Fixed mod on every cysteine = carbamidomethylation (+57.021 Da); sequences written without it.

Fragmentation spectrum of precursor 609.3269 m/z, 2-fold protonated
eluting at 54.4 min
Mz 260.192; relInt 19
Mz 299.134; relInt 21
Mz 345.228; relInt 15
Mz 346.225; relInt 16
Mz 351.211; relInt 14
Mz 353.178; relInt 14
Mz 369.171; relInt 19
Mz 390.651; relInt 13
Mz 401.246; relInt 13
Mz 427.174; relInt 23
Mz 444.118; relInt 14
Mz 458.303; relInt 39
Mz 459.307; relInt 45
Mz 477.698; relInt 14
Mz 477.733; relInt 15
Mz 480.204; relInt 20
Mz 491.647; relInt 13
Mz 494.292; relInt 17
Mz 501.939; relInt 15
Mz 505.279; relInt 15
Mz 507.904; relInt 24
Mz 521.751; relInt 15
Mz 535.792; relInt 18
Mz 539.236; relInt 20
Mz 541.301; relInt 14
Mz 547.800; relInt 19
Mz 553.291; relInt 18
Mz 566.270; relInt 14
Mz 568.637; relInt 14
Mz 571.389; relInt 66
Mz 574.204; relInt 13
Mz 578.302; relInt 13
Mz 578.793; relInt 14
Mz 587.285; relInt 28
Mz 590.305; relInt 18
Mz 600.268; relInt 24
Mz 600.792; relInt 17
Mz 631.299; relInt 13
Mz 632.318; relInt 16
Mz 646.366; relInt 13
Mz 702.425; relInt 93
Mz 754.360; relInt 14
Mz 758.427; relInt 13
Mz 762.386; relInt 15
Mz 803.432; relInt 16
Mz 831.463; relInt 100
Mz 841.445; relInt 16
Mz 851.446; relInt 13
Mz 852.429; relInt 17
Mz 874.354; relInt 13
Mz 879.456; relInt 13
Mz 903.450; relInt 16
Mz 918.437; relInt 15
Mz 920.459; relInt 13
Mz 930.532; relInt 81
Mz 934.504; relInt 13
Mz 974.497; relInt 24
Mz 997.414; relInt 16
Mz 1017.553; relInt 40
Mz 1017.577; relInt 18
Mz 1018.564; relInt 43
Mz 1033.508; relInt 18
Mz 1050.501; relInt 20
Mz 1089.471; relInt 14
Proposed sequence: AESVEMLILGR (99%)
Mods: none; Chemical formula: C52H92N14O17S; Theoretical neutral mass: 1216.6486 Da; Error: -7.6 ppm; Explained intensity: 30%; Observed mass: 1216.639 Da; Order not fixed by the main ion series: A1-E2, L9-R11
Labelled peaks:
Mz 260.192; relInt 19; label none
Mz 299.134; relInt 21; label none
Mz 345.228; relInt 15; label y3+
Mz 346.225; relInt 16; label none
Mz 351.211; relInt 14; label none
Mz 353.178; relInt 14; label none
Mz 369.171; relInt 19; label b4-H2O+
Mz 390.651; relInt 13; label none
Mz 401.246; relInt 13; label none
Mz 427.174; relInt 23; label none
Mz 444.118; relInt 14; label none
Mz 458.303; relInt 39; label y4+
Mz 459.307; relInt 45; label none
Mz 477.698; relInt 14; label none
Mz 477.733; relInt 15; label none
Mz 480.204; relInt 20; label none
Mz 491.647; relInt 13; label none
Mz 494.292; relInt 17; label none
Mz 501.939; relInt 15; label none
Mz 505.279; relInt 15; label none
Mz 507.904; relInt 24; label none
Mz 521.751; relInt 15; label none
Mz 535.792; relInt 18; label none
Mz 539.236; relInt 20; label none
Mz 541.301; relInt 14; label none
Mz 547.800; relInt 19; label none
Mz 553.291; relInt 18; label none
Mz 566.270; relInt 14; label none
Mz 568.637; relInt 14; label none
Mz 571.389; relInt 66; label y5+
Mz 574.204; relInt 13; label none
Mz 578.302; relInt 13; label none
Mz 578.793; relInt 14; label none
Mz 587.285; relInt 28; label none
Mz 590.305; relInt 18; label none
Mz 600.268; relInt 24; label none
Mz 600.792; relInt 17; label none
Mz 631.299; relInt 13; label none
Mz 632.318; relInt 16; label none
Mz 646.366; relInt 13; label none
Mz 702.425; relInt 93; label y6+
Mz 754.360; relInt 14; label none
Mz 758.427; relInt 13; label none
Mz 762.386; relInt 15; label none
Mz 803.432; relInt 16; label none
Mz 831.463; relInt 100; label y7+
Mz 841.445; relInt 16; label none
Mz 851.446; relInt 13; label none
Mz 852.429; relInt 17; label none
Mz 874.354; relInt 13; label none
Mz 879.456; relInt 13; label none
Mz 903.450; relInt 16; label none
Mz 918.437; relInt 15; label none
Mz 920.459; relInt 13; label none
Mz 930.532; relInt 81; label y8+
Mz 934.504; relInt 13; label none
Mz 974.497; relInt 24; label none
Mz 997.414; relInt 16; label none
Mz 1017.553; relInt 40; label none
Mz 1017.577; relInt 18; label y9+
Mz 1018.564; relInt 43; label none
Mz 1033.508; relInt 18; label none
Mz 1050.501; relInt 20; label none
Mz 1089.471; relInt 14; label none

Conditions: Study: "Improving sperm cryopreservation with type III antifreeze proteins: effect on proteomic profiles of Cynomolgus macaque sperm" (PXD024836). Sample conditions: organism: Macaca fascicularis; material: sperm. Digested with trypsin. The data come from timsTOF Pro.